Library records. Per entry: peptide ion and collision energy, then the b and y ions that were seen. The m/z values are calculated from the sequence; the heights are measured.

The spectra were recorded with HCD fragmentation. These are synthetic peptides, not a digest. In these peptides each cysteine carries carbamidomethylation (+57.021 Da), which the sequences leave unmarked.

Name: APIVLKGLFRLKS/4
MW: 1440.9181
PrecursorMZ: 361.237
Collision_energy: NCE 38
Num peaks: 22
106.050 143 y(1)
169.097 133 b(2)
234.145 103 y(2)
252.169 10 y(4)++
282.181 68 b(3)
325.703 36 y(5)++
347.229 26 y(3)
354.566 9 y(9)+++
382.245 29 y(6)++
410.756 61 y(7)++
474.803 279 y(8)++
503.330 100 y(4)
531.345 60 y(9)++
548.355 10 b(10)++
580.879 22 y(10)++
650.398 361 y(5)
763.482 126 y(6)
820.504 999 y(7)
939.603 11 b(9)
948.599 307 y(8)
1061.683 91 y(9)
1160.751 9 y(10)

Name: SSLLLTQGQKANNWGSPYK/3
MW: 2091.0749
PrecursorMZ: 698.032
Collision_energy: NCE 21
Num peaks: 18
147.113 62 y(1)
175.071 73 b(2)
288.155 213 b(3)
401.239 258 b(4)
407.229 38 y(3)
514.324 92 b(5)
551.282 84 y(5)
582.793 53 y(10)++
646.823 49 y(11)++
675.333 417 y(12)++
678.367 83 b(13)++
737.362 73 y(6)
739.363 205 y(13)++
789.887 887 y(14)++
843.434 120 b(16)++
846.429 999 y(15)++
902.971 601 y(16)++
959.513 182 y(17)++

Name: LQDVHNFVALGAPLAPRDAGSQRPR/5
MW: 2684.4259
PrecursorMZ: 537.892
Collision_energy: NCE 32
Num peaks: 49
175.119 24 y(1)
242.150 314 b(2)
272.172 36 y(2)
278.669 6 y(4)++
297.156 19 b(5)++
354.177 114 b(6)++
357.177 52 b(3)
380.539 6 y(10)+++
386.215 404 y(7)++
404.218 9 y(11)+++
427.711 130 b(7)++
441.913 23 y(12)+++
443.728 9 y(8)++
474.264 872 y(13)+++
477.246 36 b(8)++
497.943 166 y(14)+++
512.764 14 b(9)++
516.950 999 y(15)+++
521.779 5 y(9)++
554.645 503 y(16)+++
570.305 76 y(10)++
578.324 602 y(17)+++
593.304 56 b(5)
597.817 38 b(11)++
605.824 74 y(11)++
611.346 89 y(18)+++
633.336 47 b(12)++
660.369 54 y(19)+++
662.366 74 y(12)++
681.862 12 b(13)++
698.384 40 y(20)+++
700.385 5 y(6)
707.347 86 b(6)
710.892 681 y(13)++
738.404 18 b(14)++
744.070 13 y(21)+++
746.411 62 y(14)++
753.394 11 b(22)+++
771.422 28 y(7)
774.921 515 y(15)++
822.449 11 b(16)++
831.463 88 y(16)++
854.416 179 b(7)
866.982 116 y(17)++
886.449 8 y(8)
916.516 23 y(18)++
953.484 53 b(8)
990.050 7 y(19)++
1024.521 85 b(9)

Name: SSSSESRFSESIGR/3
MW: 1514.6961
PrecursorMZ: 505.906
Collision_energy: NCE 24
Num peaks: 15
175.071 213 b(2)
175.119 33 y(1)
232.140 24 y(2)
345.224 21 y(3)
349.135 16 b(4)
432.257 45 y(4)
476.254 21 y(8)++
519.770 201 y(9)++
561.299 33 y(5)
584.291 235 y(10)++
627.807 371 y(11)++
648.331 38 y(6)
671.323 999 y(12)++
714.839 138 y(13)++
795.400 20 y(7)

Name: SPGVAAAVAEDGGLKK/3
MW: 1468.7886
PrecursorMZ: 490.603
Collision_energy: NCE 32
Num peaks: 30
147.113 171 y(1)
185.092 182 b(2)
242.114 161 b(3)
251.671 193 y(5)++
275.208 175 y(2)
309.184 123 y(6)++
341.182 119 b(4)
373.706 47 y(7)++
388.292 35 y(3)
409.224 139 y(8)++
412.219 89 b(5)
445.313 70 y(4)
458.759 49 y(9)++
483.256 203 b(6)
494.277 69 y(10)++
502.335 363 y(5)
529.796 84 y(11)++
554.293 732 b(7)
565.314 113 y(12)++
617.362 999 y(6)
643.359 106 y(14)++
653.362 331 b(8)
691.886 38 y(15)++
724.399 60 b(9)
746.404 619 y(7)
817.441 874 y(8)
916.510 215 y(9)
987.547 142 y(10)
1058.584 66 y(11)
1129.621 35 y(12)

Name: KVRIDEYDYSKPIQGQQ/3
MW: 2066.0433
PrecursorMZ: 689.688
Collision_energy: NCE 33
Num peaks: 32
147.076 999 y(1)
228.171 51 b(2)
275.135 46 y(2)
306.695 58 b(5)++
332.156 45 y(3)
371.216 56 b(6)++
384.272 49 b(3)
452.748 90 b(7)++
460.215 47 y(4)
497.356 21 b(4)
510.261 311 b(8)++
573.299 16 y(5)
591.793 71 b(9)++
612.383 134 b(5)
635.309 65 b(10)++
670.352 112 y(6)
699.357 71 b(11)++
741.425 110 b(6)
747.883 40 b(12)++
798.447 38 y(7)
804.425 49 b(13)++
868.454 80 b(14)++
885.479 46 y(8)
896.965 43 b(15)++
904.489 58 b(7)
960.994 42 b(16)++
1019.516 241 b(8)
1048.542 17 y(9)
1163.569 11 y(10)
1182.579 61 b(9)
1269.611 51 b(10)
1397.706 22 b(11)

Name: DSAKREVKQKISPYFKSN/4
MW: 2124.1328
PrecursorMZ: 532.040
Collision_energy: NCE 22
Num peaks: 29
203.066 86 b(2)
220.093 119 y(2)
279.653 30 b(5)++
344.175 45 b(6)++
348.188 49 y(3)
348.193 49 b(9)+++
378.190 999 y(6)++
390.891 71 b(10)+++
421.706 312 y(7)++
428.586 594 b(11)+++
457.597 933 b(12)+++
457.756 32 b(8)++
480.273 294 y(12)+++
489.947 206 b(13)+++
495.256 227 y(4)
521.786 83 b(9)++
523.287 292 y(13)+++
544.302 477 b(14)+++
575.321 58 y(14)+++
585.833 203 b(10)++
636.023 239 b(16)+++
641.699 149 y(16)+++
642.375 356 b(11)++
658.320 105 y(5)
665.034 85 b(17)+++
685.891 517 b(12)++
687.342 110 b(6)
755.372 285 y(6)
842.404 108 y(7)

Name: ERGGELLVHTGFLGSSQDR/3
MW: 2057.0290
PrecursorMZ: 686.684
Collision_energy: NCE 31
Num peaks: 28
175.119 223 y(1)
286.151 18 b(2)
321.664 17 b(6)++
378.206 62 b(7)++
418.204 16 y(3)
496.270 381 b(9)++
505.237 21 y(4)
529.237 72 b(5)
546.793 331 b(10)++
575.304 174 b(11)++
592.269 96 y(5)
602.789 286 y(11)++
642.321 172 b(6)
648.838 240 b(12)++
649.290 542 y(6)
652.323 44 y(12)++
705.380 117 b(13)++
733.891 62 b(14)++
755.405 455 b(7)
762.374 292 y(7)
765.407 18 y(14)++
854.473 999 b(8)
909.442 206 y(8)
942.466 44 b(18)++
966.464 687 y(9)
991.532 49 b(9)
1067.512 672 y(10)
1204.571 126 y(11)

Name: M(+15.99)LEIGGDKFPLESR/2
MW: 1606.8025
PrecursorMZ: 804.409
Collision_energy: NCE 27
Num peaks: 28
175.119 80 y(1)
261.127 628 b(2)
262.151 515 y(2)
390.169 812 b(3)
438.751 15 y(7)++
503.253 192 b(4)
524.775 13 y(9)++
553.285 115 y(10)++
560.275 73 b(5)
601.330 765 y(5)
609.828 464 y(11)++
617.296 20 b(6)
674.349 453 y(12)++
730.891 76 y(13)++
732.323 86 b(7)
748.399 373 y(6)
860.418 84 b(8)
876.494 309 y(7)
991.521 81 y(8)
1007.487 233 b(9)
1048.542 254 y(9)
1105.564 999 y(10)
1217.623 19 b(11)
1218.648 540 y(11)
1346.666 157 b(12)
1347.690 329 y(12)
1433.698 19 b(13)
1460.774 18 y(13)

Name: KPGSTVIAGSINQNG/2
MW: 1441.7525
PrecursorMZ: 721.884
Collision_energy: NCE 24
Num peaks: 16
190.082 236 y(2)
318.141 229 y(3)
432.184 362 y(4)
563.317 235 b(12)++
570.325 268 b(6)
627.346 844 b(13)++
683.409 671 b(7)
684.367 470 b(14)++
689.321 228 y(7)
754.446 543 b(8)
760.358 291 y(8)
811.467 181 b(9)
898.499 424 b(10)
1011.583 999 b(11)
1125.626 588 b(12)
1253.685 317 b(13)

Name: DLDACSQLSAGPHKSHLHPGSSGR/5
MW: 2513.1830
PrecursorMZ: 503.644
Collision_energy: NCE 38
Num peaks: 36
175.119 55 y(1)
229.118 165 b(2)
232.140 16 y(2)
280.643 212 y(6)++
319.172 15 y(3)
344.145 191 b(3)
349.172 79 y(7)++
388.207 13 y(11)+++
405.714 15 y(8)++
406.204 44 y(4)
415.182 78 b(4)
433.894 17 y(12)+++
463.226 170 y(5)
466.245 22 y(13)+++
474.244 31 y(9)++
485.252 79 y(14)+++
508.931 75 y(15)+++
517.760 64 y(10)++
537.941 148 y(16)+++
560.279 999 y(6)
575.213 24 b(5)
575.636 58 y(17)+++
581.807 63 y(11)++
618.322 11 y(18)+++
647.333 26 y(19)+++
650.337 46 y(12)++
697.338 131 y(7)
698.863 48 y(13)++
727.374 52 y(14)++
762.893 46 y(15)++
806.409 71 y(16)++
810.422 39 y(8)
862.951 31 y(17)++
947.481 26 y(9)
1034.513 58 y(10)
1162.608 19 y(11)